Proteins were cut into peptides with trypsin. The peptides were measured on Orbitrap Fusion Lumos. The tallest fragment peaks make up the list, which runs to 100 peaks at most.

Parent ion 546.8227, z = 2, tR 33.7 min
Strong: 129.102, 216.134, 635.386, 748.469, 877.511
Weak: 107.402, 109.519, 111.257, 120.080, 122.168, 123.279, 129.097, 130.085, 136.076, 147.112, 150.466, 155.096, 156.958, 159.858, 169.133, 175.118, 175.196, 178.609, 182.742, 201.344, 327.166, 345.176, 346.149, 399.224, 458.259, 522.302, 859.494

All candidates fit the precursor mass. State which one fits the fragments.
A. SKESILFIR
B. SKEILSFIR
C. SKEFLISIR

(B)
How many b and y ions match? 5 for A, 8 for B and 5 for C.

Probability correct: 0.99
Peaks accounted for: 120.080 -> F immonium, 175.118 -> y_1, 216.134 -> b_2, 327.166 -> b_3-H2O, 345.176 -> b_3, 458.259 -> b_4, 522.302 -> y_4, 635.386 -> y_5, 748.469 -> y_6, 859.494 -> y_7-H2O, 877.511 -> y_7